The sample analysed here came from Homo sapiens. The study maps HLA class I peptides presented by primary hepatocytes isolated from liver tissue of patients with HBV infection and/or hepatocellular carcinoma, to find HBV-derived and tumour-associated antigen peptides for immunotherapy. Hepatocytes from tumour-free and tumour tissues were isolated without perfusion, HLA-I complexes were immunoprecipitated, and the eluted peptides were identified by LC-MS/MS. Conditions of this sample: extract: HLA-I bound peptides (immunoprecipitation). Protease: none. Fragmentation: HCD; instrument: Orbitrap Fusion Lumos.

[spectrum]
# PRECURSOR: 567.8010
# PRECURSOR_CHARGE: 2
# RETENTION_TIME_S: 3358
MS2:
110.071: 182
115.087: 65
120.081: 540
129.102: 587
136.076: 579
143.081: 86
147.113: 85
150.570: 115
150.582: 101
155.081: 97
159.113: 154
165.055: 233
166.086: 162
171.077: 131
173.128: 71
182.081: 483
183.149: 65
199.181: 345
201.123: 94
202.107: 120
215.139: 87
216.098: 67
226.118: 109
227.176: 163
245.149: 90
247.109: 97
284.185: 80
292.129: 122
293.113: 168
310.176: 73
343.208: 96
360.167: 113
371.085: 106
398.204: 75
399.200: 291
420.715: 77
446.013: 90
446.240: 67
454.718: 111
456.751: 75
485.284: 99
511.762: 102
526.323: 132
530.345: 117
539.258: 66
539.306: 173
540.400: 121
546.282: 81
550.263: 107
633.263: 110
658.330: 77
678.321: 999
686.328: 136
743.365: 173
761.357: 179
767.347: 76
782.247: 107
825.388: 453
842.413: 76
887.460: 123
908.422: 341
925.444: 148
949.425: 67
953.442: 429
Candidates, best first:
1) LLFKDSAHGF, firm, 99%
PTMs: none | Calculated monoisotopic mass: 1133.5869 Da | Mass error: +0.4 ppm | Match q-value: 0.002 | Source protein: Serotransferrin (TF, P02787) | Residues: 312-321 | Taxon: Homo sapiens | Residues the ladder does not order: D5-A7
Peak labels: y1 +F (166.086); y3 +HG (360.167); y6 +DSA (633.263); y7 +K (761.357); y8 +F (908.422); y8 2+ (454.718); b2 +LL (227.176); b8 2+ (456.751); a2 (199.181); imm(H) (110.071); imm(F) (120.081)